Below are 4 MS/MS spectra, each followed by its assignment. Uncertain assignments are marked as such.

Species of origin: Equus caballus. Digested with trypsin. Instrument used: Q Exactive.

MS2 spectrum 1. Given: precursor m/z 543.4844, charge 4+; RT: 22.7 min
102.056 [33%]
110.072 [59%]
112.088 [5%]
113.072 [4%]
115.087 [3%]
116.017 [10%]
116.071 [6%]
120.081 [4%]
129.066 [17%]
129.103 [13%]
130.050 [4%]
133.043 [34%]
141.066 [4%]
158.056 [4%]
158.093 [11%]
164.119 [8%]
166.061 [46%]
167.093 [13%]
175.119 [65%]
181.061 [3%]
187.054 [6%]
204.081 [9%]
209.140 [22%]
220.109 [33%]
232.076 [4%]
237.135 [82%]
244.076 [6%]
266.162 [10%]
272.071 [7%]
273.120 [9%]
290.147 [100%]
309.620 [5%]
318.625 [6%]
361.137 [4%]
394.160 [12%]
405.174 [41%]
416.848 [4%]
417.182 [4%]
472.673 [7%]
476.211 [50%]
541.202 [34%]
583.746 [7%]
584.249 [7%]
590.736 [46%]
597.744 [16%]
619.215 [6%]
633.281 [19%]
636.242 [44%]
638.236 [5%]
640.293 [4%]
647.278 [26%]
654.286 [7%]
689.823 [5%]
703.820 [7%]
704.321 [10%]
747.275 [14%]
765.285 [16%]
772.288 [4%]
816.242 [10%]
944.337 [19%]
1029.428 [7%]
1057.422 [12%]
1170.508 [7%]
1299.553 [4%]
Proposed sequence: VHKEC[Carbamidomethyl]C[Carbamidomethyl]H[Carbamidomethyl]GDLLEC[Carbamidomethyl]ADDR (low) or VHK[Carbamidomethyl]EC[Carbamidomethyl]C[Carbamidomethyl]HGDLLEC[Carbamidomethyl]ADDR (very low) or VHKE[Carbamidomethyl]C[Carbamidomethyl]C[Carbamidomethyl]HGDLLEC[Carbamidomethyl]ADDR (very low) or VHKEC[Carbamidomethyl]C[Carbamidomethyl]HGD[Carbamidomethyl]LLEC[Carbamidomethyl]ADDR (very low)
Measured neutral mass: 2169.908 Da
Annotated peaks for the leading candidate: 102.056 imm(E) | 110.072 imm(H) | 112.088 imm(R-NH3) | 133.043 imm(C(cam)) | 158.093 y1-NH3 | 175.119 y1 | 204.081 int C[Carbamidomethyl]A-CO | 209.140 a2 | 232.076 int C[Carbamidomethyl]A | 237.135 b2 | 266.162 int HK | 273.120 y2-NH3 | 290.147 y2 | 309.620 y5-H2O²⁺ | 318.625 y5²⁺ | 394.160 b9³⁺ | 405.174 y3 | 476.211 y4 | 590.736 b9²⁺ | 619.215 y5-NH3 | 636.242 y5 | 647.278 b10²⁺ | 703.820 b11²⁺ | 704.321 b11²⁺+i | 747.275 y6-H2O | 765.285 y6

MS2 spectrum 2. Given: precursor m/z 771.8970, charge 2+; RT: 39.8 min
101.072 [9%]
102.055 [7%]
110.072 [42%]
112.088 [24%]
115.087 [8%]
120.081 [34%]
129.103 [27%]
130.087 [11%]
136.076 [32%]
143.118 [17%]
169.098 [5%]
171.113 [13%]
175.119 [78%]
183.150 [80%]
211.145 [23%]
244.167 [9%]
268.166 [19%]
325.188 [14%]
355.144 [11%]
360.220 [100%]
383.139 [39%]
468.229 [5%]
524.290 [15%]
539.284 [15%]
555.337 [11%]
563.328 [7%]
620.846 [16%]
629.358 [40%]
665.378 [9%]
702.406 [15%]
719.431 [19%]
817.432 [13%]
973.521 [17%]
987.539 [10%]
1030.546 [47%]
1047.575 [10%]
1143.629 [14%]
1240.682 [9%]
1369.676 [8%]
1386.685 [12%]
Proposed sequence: none found
Measured neutral mass: 1541.779 Da

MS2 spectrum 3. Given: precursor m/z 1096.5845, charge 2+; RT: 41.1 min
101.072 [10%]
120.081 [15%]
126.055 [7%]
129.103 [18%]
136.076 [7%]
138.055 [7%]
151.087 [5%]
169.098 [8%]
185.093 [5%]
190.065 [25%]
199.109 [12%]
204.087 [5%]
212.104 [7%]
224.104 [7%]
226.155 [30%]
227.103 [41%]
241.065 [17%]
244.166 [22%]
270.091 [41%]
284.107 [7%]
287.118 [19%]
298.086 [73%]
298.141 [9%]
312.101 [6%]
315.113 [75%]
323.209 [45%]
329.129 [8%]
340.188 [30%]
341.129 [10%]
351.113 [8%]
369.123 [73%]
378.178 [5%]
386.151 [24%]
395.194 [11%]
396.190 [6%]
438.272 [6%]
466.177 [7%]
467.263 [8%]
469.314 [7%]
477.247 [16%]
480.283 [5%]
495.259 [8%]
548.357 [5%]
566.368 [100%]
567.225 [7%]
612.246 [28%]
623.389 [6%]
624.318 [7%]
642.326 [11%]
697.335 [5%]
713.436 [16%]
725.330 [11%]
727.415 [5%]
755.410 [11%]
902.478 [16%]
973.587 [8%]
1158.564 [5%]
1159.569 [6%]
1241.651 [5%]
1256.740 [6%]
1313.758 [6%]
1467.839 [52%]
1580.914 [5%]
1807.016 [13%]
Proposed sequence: [Carbamidomethyl]-C[Carbamidomethyl]PAPELPGGPSVFIFPPKPK (very low)
Measured neutral mass: 2191.154 Da
Annotated peaks: 120.081 imm(F) | 129.103 y1-H2O | 190.065 a1 | 212.104 int PGG | 226.155 y2-H2O | 244.166 y2 | 287.118 a2 | 298.141 int APE | 315.113 b2 | 323.209 int PPK | 340.188 int PEL | 386.151 b3 | 395.194 int PAPE | 396.190 int PGGPS | 469.314 y4 | 495.259 int PGGPSV | 566.368 y5 | 612.246 b5 | 697.335 a6 | 713.436 y6 | 725.330 b6 | 973.587 y8 | 1256.740 y11 | 1313.758 y12 | 1467.839 y14 | 1580.914 y15 | 1807.016 y17

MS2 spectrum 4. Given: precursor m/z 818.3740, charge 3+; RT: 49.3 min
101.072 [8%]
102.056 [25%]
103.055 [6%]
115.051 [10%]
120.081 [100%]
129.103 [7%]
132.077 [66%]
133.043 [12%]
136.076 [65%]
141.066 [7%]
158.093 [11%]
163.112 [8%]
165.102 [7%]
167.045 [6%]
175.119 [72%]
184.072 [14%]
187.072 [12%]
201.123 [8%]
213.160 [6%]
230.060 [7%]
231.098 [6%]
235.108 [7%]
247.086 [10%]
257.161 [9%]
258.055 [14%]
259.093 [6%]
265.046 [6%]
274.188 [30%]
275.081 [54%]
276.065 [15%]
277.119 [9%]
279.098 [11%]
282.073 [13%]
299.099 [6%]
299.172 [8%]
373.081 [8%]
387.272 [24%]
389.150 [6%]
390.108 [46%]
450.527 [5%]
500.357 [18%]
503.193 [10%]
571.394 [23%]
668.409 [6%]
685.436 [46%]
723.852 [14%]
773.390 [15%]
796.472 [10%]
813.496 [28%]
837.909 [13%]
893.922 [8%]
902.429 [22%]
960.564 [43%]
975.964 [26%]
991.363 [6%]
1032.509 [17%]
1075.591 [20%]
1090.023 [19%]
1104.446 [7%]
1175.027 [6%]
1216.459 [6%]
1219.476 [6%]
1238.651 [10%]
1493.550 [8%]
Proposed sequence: NC[Carbamidomethyl]DLFEEVGEYDFQNALIVR with a sodium ion in place of a proton (+21.982 Da) (unlocalised) (high)
Measured neutral mass: 2452.100 Da
Annotated peaks: 101.072 imm(Q) | 102.056 imm(E) | 120.081 imm(F) | 133.043 imm(C(cam)) | 136.076 imm(Y) | 158.093 y1-NH3 | 175.119 y1 | 213.160 int IV | 231.098 int EE-CO | 247.086 a2 | 257.161 y2-NH3 | 258.055 b2-NH3 | 259.093 int EE | 274.188 y2 | 275.081 b2 | 276.065 int C[Carbamidomethyl]D | 277.119 int FE | 279.098 int YD | 299.172 int NAL | 373.081 b3-NH3 | 387.272 y3 | 389.150 int C[Carbamidomethyl]DL | 390.108 b3 | 500.357 y4 | 503.193 b4 | 571.394 y5 | 668.409 y6-NH3 | 685.436 y6 | 723.852 y12²⁺ | 773.390 y13²⁺ | 796.472 y7-NH3 | 813.496 y7 | 837.909 y14²⁺ | 893.922 y15-NH3²⁺ | 902.429 y15²⁺ | 960.564 y8 | 975.964 y16²⁺ | 1032.509 y17²⁺ | 1075.591 y9 | 1090.023 y18²⁺ | 1238.651 y10 | 1493.550 b12